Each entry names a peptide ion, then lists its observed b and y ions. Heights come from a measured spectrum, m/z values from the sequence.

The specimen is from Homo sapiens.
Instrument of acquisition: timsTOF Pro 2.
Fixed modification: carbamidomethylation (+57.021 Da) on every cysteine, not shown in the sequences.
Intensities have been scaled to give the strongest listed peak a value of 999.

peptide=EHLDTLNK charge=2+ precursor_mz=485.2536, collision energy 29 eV
(261.156 982) "y2+"
(267.109 658) "b2+"
(374.240 324) "y3+"
(380.193 589) "b3+"
(475.287 427) "y4+"
(495.220 572) "b4+"
(590.314 658) "y5+"
(596.267 205) "b5+"
(703.398 999) "y6+"
(709.352 658) "b6+"
(840.457 179) "y7+"

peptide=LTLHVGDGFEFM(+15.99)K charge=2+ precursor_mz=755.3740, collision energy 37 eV
(215.139 101) "b2+"
(294.148 651) "y2+"
(441.217 431) "y3+"
(465.282 834) "b4+"
(564.350 257) "b5+"
(570.259 229) "y4+"
(621.372 348) "b6+"
(717.328 522) "y5+"
(736.399 183) "b7+"
(774.349 458) "y6+"
(793.420 385) "b8+"
(889.376 238) "y7+"
(940.489 238) "b9+"
(946.398 999) "y8+"
(1045.466 385) "y9+"
(1069.531 339) "b10+"
(1182.525 330) "y10+"
(1216.600 110) "b11+"

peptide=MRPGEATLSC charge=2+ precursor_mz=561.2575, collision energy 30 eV
(266.081 753) "y2+"
(288.149 184) "b2+"
(379.165 738) "y3+"
(385.202 384) "b3+"
(551.249 400) "y5+"
(571.266 845) "b5+"
(642.303 676) "b6+"
(743.350 615) "b7+"
(834.366 999) "y8+"
(856.435 845) "b8+"
(943.467 922) "b9+"

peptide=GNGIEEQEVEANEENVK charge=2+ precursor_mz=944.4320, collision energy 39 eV
(471.220 775) "b5+"
(489.267 723) "y4+"
(600.262 413) "b6+"
(618.309 482) "y5+"
(728.321 379) "b7+"
(732.352 999) "y6+"
(803.389 379) "y7+"
(857.364 758) "b8+"
(932.432 620) "y8+"
(956.432 172) "b9+"
(1399.597 379) "b13+"

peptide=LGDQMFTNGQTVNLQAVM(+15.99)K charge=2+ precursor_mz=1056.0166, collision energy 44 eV
(286.140 280) "b3+"
(393.217 613) "y3+"
(414.198 320) "b4+"
(464.254 186) "y4+"
(545.239 999) "b5+"
(592.312 320) "y5+"
(692.307 306) "b6+"
(705.396 320) "y6+"
(793.355 546) "b7+"

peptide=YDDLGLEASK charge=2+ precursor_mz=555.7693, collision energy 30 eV
(234.145 99) "y2+"
(279.098 179) "b2+"
(305.182 289) "y3+"
(394.124 740) "b3+"
(434.225 186) "y4+"
(507.209 60) "b4+"
(547.309 116) "y5+"
(604.330 999) "y6+"
(677.314 37) "b6+"
(717.414 294) "y7+"
(806.357 21) "b7+"
(832.441 205) "y8+"
(947.468 229) "y9+"

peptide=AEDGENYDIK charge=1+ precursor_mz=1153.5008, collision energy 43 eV
(538.287 949) "y4+"
(652.330 999) "y5+"
(779.284 599) "b7+"
(894.311 250) "b8+"
(1007.395 250) "b9+"

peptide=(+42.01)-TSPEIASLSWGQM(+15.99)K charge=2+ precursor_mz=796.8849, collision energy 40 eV
(294.148 524) "y2+"
(328.150 99) "b3+"
(422.207 623) "y3+"
(457.193 999) "b4+"
(479.228 475) "y4+"
(570.277 534) "b5+"
(641.314 237) "b6+"
(665.308 346) "y5+"
(728.346 326) "b7+"
(752.340 504) "y6+"
(841.430 198) "b8+"
(865.424 633) "y7+"
(952.456 277) "y8+"
(1023.493 445) "y9+"
(1136.577 129) "y10+"
(1299.622 682) "b12+"

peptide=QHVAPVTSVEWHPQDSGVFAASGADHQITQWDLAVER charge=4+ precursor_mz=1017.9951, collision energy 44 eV
(266.125 999) "b2+"
(365.193 565) "b3+"
(403.230 363) "y3+"
(436.230 676) "b4+"
(474.267 282) "y4+"
(587.351 484) "y5+"
(686.344 484) "b12++"
(702.378 131) "y6+"
(748.386 585) "y12++"
(805.900 232) "y13++"
(820.431 101) "b8+"
(841.418 494) "y14++"
(913.445 303) "y16++"
(1016.516 585) "y8+"
(1358.706 101) "y11+"

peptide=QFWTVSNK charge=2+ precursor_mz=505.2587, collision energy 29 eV
(261.156 335) "y2+"
(348.188 351) "y3+"
(447.256 115) "y4+"
(548.304 999) "y5+"
(734.383 220) "y6+"
(749.362 209) "b6+"
(881.452 110) "y7+"